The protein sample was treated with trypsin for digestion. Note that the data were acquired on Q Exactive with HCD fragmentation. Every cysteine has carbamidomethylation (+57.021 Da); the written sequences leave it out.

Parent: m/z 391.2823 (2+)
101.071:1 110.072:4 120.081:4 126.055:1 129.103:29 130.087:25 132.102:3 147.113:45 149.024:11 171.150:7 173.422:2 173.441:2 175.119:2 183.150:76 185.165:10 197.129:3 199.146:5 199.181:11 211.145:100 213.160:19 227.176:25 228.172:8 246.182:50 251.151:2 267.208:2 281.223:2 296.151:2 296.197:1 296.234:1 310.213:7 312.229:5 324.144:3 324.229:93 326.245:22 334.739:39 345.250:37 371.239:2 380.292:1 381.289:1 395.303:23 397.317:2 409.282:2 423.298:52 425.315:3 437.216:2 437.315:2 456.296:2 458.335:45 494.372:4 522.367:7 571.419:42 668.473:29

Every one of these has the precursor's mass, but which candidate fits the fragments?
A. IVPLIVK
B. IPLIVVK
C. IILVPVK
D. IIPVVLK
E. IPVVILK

Answer B: IPLIVVK.

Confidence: confident
Fragment matches:
m/z 129.10: y1-H2O
m/z 130.09: y1-NH3
m/z 147.11: y1
m/z 171.15: internal VV-CO
m/z 183.15: a2
m/z 185.17: internal IV-CO
m/z 199.15: internal VV
m/z 199.18: internal LI-CO
m/z 211.15: b2
m/z 213.16: internal IV
m/z 227.18: internal LI
m/z 228.17: y2-H2O
m/z 246.18: y2
m/z 296.23: a3
m/z 312.23: internal IVV
m/z 324.23: b3
m/z 326.25: internal LIV
m/z 334.74: y6++
m/z 345.25: y3
m/z 423.30: internal PLIV
m/z 425.32: internal LIVV
m/z 437.32: b4
m/z 458.34: y4
m/z 522.37: internal PLIVV
m/z 571.42: y5
m/z 668.47: y6